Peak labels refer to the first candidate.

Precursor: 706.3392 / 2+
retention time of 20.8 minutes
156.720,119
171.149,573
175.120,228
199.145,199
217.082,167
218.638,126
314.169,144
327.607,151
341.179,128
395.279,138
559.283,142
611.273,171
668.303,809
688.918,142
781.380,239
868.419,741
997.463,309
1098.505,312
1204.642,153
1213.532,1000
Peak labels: 175.12 (y1 +R), 611.27 (y5), 668.30 (y6 +G), 781.38 (y7 +I), 868.42 (y8 +S), 997.46 (y9 +Q(+0.98)), 1098.51 (y10 +T), 1213.53 (y11 +D), 199.15 (b2 +VV), 314.17 (b3 +D), 171.15 (a2), 217.08 (DT internal)
Ranking:
- VVDTQ(+0.98)SIGSAYDR (secure, 99%)
Formula: C59H94N16O24
Calculated monoisotopic mass: 1410.6627 Da
Precursor mass error: +0.8 ppm
Backbone bonds with an ion: 8 of 12
Precursor neutral mass: 1410.664 Da

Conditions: Organism: Nicotiana benthamiana. The sample: material: leaf; treatment: biotin labelling; extract: streptavidin enrichment of biotinylated proteins. The peptides result from digestion with trypsin. Fragment spectra were generated by HCD and measured on Q Exactive.